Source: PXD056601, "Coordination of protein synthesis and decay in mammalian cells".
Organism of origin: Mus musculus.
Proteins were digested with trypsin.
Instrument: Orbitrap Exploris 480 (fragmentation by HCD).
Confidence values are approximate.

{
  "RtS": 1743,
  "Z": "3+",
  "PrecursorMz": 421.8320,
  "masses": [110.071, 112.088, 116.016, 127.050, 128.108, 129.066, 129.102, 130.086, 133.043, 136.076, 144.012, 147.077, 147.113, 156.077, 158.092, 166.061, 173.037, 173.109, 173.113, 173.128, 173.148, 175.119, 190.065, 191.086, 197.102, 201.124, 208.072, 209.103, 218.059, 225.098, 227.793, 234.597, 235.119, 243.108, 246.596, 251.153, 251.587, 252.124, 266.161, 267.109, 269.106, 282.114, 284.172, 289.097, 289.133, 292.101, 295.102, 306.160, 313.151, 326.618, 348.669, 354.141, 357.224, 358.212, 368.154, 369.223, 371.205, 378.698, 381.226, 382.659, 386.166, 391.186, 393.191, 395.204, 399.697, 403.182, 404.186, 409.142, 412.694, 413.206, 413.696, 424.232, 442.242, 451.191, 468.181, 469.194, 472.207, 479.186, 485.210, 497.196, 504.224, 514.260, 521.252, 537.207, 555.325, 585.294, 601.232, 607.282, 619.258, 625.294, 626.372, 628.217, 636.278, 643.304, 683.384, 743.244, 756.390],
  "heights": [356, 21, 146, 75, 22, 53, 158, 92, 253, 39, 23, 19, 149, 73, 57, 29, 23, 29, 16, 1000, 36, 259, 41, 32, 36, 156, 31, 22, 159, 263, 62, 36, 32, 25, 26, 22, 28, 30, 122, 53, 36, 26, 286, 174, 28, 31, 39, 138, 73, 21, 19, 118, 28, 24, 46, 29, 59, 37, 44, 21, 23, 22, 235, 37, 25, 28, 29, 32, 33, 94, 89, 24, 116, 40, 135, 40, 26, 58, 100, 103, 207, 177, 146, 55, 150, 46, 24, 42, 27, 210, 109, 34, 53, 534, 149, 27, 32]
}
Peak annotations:
110.071  Imm-H
225.098  b2
175.119  y1
133.043  Imm-C(cam)
393.191  y3
504.224  y4-NH3
521.252  y4
306.160  y2
468.181  b4
354.141  b3
158.092  y1-NH3
636.278  y5
234.597  b4(2+)
197.102  y3(2+)
628.217  b5
252.124  y4-H2O(2+)
289.133  y2-NH3
743.244  b6
619.258  y5-NH3
112.088  Imm-R-NH3
Call: SHENC[+57.0215]DQSMR
Chance of being right: 0.99
Theoretical neutral mass: 1262.4768 Da | Mass error: -2.1 ppm | Share of listed intensity explained: 28% | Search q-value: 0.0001 | Protein match: Serine/threonine-protein kinase 3 (Stk3, Q9JI10) | Protein positions: 412-421 | Order taken from the database: S1-H2